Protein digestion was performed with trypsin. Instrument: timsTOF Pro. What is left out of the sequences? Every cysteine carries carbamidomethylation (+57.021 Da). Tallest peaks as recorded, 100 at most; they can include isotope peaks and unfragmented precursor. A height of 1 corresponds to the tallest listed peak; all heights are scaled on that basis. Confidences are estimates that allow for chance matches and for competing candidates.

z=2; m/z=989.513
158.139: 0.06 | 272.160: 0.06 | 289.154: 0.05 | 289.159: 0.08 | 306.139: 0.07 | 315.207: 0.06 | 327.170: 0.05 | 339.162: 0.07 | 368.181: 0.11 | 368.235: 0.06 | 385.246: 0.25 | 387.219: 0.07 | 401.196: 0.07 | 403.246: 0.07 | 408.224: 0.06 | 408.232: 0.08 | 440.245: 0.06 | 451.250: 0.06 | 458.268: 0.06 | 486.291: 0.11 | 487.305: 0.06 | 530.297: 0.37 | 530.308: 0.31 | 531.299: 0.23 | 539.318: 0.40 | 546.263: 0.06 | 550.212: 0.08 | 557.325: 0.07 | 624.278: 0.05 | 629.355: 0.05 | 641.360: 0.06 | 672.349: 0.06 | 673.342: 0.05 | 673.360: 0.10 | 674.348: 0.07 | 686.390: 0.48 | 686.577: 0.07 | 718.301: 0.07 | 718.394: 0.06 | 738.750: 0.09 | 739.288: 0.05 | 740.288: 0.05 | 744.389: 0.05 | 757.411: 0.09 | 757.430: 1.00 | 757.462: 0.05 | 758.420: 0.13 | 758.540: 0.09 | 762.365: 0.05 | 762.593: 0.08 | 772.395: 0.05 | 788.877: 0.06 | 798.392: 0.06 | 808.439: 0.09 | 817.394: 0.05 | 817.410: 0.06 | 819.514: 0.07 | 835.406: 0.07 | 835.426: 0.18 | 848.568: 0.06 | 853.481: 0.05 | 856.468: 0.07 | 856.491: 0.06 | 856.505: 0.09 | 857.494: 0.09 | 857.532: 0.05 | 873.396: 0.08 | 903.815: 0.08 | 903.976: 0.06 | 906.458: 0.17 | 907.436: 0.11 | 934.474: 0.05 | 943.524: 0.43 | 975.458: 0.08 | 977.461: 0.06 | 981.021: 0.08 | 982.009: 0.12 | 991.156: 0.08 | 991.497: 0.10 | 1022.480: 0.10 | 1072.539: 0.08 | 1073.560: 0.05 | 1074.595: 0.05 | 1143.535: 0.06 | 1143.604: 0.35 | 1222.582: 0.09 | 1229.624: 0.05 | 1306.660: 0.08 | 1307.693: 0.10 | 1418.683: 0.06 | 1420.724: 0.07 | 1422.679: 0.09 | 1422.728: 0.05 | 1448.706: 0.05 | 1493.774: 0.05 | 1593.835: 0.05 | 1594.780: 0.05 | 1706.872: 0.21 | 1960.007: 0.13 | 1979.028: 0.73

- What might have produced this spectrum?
  TAVLTADYAESVAGVQINR, confident, 99%

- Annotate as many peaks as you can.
  757.430	y7
686.390	y6
943.524	y9
539.318	b6-H2O
1143.604	y11
530.308	y4
385.246	b4
1706.872	y16
835.426	b8
906.458	b9
486.291	b5
856.505	y8
289.159	y2
1306.660	y12
981.021	parent-NH3^2
557.325	b6
1420.724	a15
817.410	b8-H2O
672.349	b7
272.160	b3
788.877	y15-NH3^2
1448.706	b15

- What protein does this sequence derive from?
  Acetyl-CoA acetyltransferase (B7Z12_01350, A0A258DF26), residues 71 to 89; number of other genes with the same peptide: 1.

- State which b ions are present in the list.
  b3, b4, b5, b6, b7, b8, b9 and b15.